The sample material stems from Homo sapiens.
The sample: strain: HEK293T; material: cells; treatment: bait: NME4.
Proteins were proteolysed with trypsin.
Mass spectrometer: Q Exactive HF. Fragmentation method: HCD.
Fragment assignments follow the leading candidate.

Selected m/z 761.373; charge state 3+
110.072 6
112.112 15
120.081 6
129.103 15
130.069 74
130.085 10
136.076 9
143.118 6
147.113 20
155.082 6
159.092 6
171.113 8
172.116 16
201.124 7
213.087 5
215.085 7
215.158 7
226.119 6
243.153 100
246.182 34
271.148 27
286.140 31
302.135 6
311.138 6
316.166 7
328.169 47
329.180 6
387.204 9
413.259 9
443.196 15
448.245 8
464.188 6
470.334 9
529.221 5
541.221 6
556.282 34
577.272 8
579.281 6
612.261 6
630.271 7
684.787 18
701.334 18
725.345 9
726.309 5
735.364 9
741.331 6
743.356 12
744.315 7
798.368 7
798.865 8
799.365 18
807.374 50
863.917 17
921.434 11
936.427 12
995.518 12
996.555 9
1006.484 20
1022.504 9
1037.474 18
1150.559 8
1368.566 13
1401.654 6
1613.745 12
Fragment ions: immonium H 110.072 | a1 112.112 | y1-H2O 129.103 | y1-NH3 130.085 | immonium Y 136.076 | internal GL-CO 143.118 | y1 147.113 | internal GL 171.113 | internal PD 213.087 | a2 243.153 | y2 246.182 | b2 271.148 | internal GLD 286.140 | internal SDV 302.135 | b3 328.169 | y4 448.245 | internal PDGGH 464.188 | b5 556.282 | internal PDGGHL 577.272 | y5 579.281 | y13++ 701.334 | y15-H2O++ 798.368 | y15-NH3++ 798.865 | y7 799.365 | y15++ 807.374 | y16++ 863.917 | y17++ 921.434 | y8 936.427 | y19++ 1006.484 | y9 1037.474 | y10 1150.559 | y13 1401.654 | y15 1613.745
Candidates:
  [Delta:H(2)C(2)]-IMGLDLPDGGHLTHGYMSDVK - 90%
Modified residues: an acetaldehyde adduct on the N-terminus; Calculated mass: 2281.0871 Da; Intensity explained: 65%; Protein: Serine hydroxymethyltransferase, mitochondrial (SHMT2, P34897); Residues: 161-181; Precursor neutral mass: 2281.097 Da; Order taken from the database: I1-M2, P7-D8, G9-H11, G15-Y16, S18-D19